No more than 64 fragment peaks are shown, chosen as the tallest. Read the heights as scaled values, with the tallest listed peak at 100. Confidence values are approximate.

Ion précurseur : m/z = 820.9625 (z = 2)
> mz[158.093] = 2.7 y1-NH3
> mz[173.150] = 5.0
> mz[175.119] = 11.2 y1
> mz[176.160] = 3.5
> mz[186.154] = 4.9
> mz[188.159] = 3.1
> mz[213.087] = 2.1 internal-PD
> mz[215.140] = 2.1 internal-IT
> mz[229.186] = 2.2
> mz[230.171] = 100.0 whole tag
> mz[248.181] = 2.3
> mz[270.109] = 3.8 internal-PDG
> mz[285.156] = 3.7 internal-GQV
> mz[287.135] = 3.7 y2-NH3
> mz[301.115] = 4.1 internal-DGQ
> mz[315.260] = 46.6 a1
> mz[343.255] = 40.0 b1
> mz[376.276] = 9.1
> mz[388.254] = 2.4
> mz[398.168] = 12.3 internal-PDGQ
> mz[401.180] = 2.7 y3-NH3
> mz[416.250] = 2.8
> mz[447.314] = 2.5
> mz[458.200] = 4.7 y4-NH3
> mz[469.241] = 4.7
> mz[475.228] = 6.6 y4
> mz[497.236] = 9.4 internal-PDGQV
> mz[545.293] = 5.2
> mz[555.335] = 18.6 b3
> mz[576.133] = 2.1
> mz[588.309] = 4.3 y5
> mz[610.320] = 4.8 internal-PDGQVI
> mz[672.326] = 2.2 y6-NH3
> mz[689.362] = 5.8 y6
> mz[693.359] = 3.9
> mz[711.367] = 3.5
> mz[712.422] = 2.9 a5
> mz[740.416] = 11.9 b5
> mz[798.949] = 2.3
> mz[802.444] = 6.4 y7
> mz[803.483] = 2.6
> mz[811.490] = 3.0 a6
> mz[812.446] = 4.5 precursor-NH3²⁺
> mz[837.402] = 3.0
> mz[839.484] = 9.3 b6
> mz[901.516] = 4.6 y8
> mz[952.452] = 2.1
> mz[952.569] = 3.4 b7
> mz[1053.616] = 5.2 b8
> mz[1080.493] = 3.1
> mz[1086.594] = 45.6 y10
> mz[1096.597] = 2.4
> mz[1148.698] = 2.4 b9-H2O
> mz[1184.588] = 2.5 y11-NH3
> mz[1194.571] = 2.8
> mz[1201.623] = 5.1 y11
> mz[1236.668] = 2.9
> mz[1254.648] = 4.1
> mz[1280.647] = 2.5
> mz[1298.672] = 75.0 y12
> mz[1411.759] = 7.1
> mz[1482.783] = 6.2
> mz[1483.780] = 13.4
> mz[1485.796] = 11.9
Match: [TMT6plex]-LPDGQVITIGNER (prob. 0.50) or [TMT6plex]-LPDGQVITLGNER (prob. 0.50)
Precursor neutral mass: 1639.910 Da

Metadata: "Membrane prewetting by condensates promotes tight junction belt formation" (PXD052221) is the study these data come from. The biological source of the sample is Canis lupus familiaris. Sample details: strain: MDCK-II. Digestion: trypsin. What were the spectra measured on? Orbitrap Fusion Lumos.